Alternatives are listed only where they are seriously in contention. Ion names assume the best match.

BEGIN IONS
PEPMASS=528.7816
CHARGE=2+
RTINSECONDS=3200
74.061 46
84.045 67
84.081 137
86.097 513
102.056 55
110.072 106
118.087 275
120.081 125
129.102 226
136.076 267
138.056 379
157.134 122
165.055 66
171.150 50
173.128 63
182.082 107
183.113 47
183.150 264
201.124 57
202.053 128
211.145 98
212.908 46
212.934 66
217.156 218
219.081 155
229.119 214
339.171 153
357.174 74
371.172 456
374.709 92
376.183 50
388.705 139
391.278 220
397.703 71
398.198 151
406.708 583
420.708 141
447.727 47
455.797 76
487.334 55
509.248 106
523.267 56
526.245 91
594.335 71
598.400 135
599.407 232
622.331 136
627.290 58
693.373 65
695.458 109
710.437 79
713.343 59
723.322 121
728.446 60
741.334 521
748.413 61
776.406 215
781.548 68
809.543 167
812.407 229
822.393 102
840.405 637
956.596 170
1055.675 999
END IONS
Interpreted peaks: {"118.087": "y1 +V", "217.156": "y2 +V", "219.081": "b2 +AM(ox)", "526.245": "b5 +IGH", "627.290": "b6 +T", "741.334": "b7 +N", "371.172": "b7^2", "840.405": "b8 +V", "420.708": "b8^2", "723.322": "b7-H2O", "776.406": "b8-CH4SO", "822.393": "b8-H2O", "713.343": "a7", "812.407": "a8", "74.061": "imm T", "86.097": "imm L/I", "110.072": "imm H"}
Potential peptides:
1. AM(ox)IGHTNVVV (confidence 99%)
Elemental formula: C45H77N13O14S | Monoisotopic mass: 1055.5434 Da | Matched intensity: 37% | Bonds covered: 6 of 9 | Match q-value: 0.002 | Observed mass: 1055.549 Da

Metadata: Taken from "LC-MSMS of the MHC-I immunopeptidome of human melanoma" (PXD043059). Sample species: Homo sapiens. Experimental condition: extract: MHC class I immunoprecipitated peptides. Digestion: none; peptides measured without protease treatment. Spectrometer: orbitrap.